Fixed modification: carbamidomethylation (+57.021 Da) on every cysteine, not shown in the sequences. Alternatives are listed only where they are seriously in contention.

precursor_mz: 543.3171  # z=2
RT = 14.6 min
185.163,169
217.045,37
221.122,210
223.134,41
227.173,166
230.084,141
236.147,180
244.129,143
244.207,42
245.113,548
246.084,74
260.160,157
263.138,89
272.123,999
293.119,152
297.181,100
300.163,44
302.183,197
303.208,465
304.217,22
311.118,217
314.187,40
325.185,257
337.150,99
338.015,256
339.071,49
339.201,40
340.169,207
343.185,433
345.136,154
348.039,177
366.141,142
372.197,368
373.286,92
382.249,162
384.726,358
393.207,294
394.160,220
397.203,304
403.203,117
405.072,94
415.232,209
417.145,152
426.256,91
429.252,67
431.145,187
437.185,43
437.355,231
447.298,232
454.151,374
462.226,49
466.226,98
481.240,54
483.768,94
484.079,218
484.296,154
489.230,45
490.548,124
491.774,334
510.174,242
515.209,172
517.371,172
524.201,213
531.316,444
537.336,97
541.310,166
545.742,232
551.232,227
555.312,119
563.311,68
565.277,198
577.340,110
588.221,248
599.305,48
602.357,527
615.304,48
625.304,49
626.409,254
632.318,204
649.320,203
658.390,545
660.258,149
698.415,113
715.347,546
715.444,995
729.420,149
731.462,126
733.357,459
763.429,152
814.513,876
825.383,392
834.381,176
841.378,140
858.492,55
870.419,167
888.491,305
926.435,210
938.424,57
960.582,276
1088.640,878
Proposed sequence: DGVVLAVEKR, probability 98%
Modified residues: none; Calculated monoisotopic mass: 1084.6241 Da; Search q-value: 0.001; Precursor neutral mass: 1084.620 Da; Order taken from the database: D1-V3, V7-E8, K9-R10
Annotation:
a(3) 244.129
b(3) 272.123
y(2) 303.208
y(3)-17 415.232
y(4) 531.316
b(6) 555.312
y(5) 602.357
y(6)-17 698.415
y(6) 715.444
y(7) 814.513

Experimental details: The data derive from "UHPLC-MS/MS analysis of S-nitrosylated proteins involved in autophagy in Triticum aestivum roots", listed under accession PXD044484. Sample source (organism): Triticum aestivum. Conditions of this sample: strain: Kazanskaya Yubileinaya; material: root tips; extract: water-soluble proteins, in-gel trypsin digest of excised gel band. For digestion, trypsin was used. Spectra were acquired on timsTOF Pro 2.